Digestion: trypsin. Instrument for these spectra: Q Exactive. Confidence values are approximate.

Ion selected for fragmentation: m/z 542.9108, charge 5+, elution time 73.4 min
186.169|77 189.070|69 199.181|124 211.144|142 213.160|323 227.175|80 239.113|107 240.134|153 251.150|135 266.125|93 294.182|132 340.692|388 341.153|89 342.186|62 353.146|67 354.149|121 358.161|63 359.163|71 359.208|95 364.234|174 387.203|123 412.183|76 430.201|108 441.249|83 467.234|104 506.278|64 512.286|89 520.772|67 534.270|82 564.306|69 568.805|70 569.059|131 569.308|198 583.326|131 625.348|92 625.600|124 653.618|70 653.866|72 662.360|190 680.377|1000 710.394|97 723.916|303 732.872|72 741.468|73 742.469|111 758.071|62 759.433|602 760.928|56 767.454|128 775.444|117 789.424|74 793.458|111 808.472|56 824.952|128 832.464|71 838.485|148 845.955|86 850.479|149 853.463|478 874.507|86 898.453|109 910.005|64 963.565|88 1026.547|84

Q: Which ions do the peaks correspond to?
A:
189.07 → int. GM
199.18 → int. LL-28
213.16 → b2
227.18 → int. LL
239.11 → int. HT
240.13 → int. PAA
251.15 → int. LH
294.18 → y2
340.69 → y6^2+
342.19 → int. AGGR
364.23 → int. LLH
387.20 → int. PAAF
441.25 → y3
512.29 → y4
534.27 → int. PAAFF
569.31 → y17^3+
583.33 → y5
680.38 → y6
723.92 → y14^2+
758.07 → y23^3+
759.43 → y15^2+
808.47 → y7
824.95 → y16^2+
853.46 → y17^2+
874.51 → b9-18
910.01 → y18^2+

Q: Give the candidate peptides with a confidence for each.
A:
#1 VLLLHTGGTLGMAGGRPSALKPAAFFK (99%)

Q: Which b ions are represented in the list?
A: b2.

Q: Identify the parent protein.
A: asparaginase (ansA, Q1D1X2), residues 4 to 30.

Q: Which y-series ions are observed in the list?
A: y2, y3, y4, y5, y6, y7, y14, y15, y16, y17, y18 and y23.